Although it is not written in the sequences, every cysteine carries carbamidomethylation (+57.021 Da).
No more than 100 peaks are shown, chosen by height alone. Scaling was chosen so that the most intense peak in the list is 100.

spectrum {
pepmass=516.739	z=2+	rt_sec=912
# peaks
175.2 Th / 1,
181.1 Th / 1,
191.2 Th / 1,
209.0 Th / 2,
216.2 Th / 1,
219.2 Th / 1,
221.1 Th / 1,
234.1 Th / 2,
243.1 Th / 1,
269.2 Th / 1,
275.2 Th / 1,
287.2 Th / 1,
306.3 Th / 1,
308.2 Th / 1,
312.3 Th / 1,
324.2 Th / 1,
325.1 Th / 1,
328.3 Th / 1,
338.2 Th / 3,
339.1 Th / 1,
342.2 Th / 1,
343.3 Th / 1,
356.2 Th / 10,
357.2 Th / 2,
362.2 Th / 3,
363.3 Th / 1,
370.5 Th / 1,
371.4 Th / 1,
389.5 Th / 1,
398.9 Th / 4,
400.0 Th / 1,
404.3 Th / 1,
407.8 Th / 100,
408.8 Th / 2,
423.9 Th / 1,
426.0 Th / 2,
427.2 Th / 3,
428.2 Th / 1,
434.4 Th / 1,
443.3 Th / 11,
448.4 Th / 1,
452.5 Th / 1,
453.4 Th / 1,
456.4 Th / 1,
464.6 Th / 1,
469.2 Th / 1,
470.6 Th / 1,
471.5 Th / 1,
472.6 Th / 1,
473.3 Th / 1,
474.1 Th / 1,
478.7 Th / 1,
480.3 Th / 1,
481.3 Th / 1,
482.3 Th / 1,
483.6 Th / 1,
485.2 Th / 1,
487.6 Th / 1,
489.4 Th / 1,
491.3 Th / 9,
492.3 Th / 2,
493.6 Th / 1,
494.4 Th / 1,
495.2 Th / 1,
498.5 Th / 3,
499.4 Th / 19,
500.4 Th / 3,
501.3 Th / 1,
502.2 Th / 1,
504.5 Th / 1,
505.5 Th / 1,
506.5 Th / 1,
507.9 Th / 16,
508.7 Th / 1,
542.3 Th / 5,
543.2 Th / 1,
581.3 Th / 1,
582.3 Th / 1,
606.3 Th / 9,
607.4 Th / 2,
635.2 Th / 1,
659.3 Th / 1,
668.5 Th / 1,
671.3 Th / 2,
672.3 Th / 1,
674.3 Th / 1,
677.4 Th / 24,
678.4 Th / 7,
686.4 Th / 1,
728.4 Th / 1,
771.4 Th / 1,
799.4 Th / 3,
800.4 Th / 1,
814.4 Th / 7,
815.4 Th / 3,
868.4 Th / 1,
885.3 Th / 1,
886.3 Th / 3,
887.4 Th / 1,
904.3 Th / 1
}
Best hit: FAHADEGASK
Confidence in the match: 99%
Modifications: none | Cleavages seen: 8 of 9 | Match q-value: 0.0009 | Protein's organism: Mycobacterium tuberculosis | Measured neutral mass: 1031.463 Da | Termini: one end was not made by the enzyme
Identified fragments: 362.2 y4, 491.3 y5, 606.3 y6, 677.4 y7, 814.4 y8, 407.8 y8^2, 443.3 y9^2, 356.2 b3, 427.2 b4, 542.3 b5, 671.3 b6, 799.4 b8, 886.3 b9, 398.9 y8-H2O^2, 338.2 b3-H2O, 507.9 p-H2O^2, 357.2 b3 iso1, 363.3 y4 iso1, 428.2 b4 iso1, 492.3 y5 iso1, 543.2 b5 iso1, 607.4 y6 iso1, 672.3 b6 iso1, 678.4 y7 iso1, 800.4 b8 iso1, 815.4 y8 iso1, 887.4 b9 iso1

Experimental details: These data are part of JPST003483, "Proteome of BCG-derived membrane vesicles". Source organism: Mycobacterium tuberculosis variant bovis BCG. Recorded for this sample: strain: BCG; material: membrane vesicles; extract: SDS-PAGE in-gel tryptic digest. Digest: trypsin. Data acquired on LTQ Orbitrap Velos Pro. The fragment scans are low resolution (about ±0.5 m/z).